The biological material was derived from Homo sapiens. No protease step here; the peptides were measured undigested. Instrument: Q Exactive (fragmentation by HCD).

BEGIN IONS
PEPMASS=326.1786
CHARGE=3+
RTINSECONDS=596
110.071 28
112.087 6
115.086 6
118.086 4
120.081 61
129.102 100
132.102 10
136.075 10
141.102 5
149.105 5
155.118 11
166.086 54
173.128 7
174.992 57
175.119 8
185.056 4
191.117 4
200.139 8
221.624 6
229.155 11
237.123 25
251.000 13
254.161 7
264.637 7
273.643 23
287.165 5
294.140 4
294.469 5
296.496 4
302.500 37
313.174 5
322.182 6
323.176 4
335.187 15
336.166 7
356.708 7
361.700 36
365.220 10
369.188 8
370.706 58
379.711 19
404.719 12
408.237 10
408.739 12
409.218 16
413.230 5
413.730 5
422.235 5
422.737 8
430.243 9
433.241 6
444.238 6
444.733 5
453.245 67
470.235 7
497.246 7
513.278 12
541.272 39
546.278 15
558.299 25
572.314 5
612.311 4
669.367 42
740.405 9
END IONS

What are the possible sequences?
APRDTAKAF
Chance of being right: 0.99

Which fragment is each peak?
453.245,y8++
120.081,immonium F
370.706,b7++
166.086,y1
669.367,int. PRDTAK
541.272,b5
302.500,y8+++
361.700,b7-H2O++
237.123,y2
513.278,a5
404.719,y7++
365.220,y3
740.405,b7
369.188,int. PRD
470.235,int. PRDT
444.238,y8-H2O++
112.087,immonium R-NH3
444.733,y8-NH3++
141.102,a2
612.311,b6